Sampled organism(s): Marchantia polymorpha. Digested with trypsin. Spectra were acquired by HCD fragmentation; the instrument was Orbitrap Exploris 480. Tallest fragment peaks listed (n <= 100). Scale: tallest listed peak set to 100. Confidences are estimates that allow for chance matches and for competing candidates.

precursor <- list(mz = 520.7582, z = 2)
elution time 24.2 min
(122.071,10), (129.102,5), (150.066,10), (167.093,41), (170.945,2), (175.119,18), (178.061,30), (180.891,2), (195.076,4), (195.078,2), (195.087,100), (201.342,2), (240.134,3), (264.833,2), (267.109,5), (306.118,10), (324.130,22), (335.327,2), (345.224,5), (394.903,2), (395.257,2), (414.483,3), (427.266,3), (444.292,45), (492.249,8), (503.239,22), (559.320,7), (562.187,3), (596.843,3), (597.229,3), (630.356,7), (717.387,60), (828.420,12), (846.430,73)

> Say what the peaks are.
175.12 → y1
345.22 → y3
444.29 → y4
559.32 → y5
630.36 → y6
717.39 → y7
846.43 → y8
492.25 → y9^2
195.09 → b2
324.13 → b3
597.23 → b6
427.27 → y4-NH3
828.42 → y8-H2O
306.12 → b3-H2O
167.09 → a2
267.11 → internal HE

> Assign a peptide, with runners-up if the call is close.
#1 GHESADVGIR (very strong)

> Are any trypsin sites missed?
No.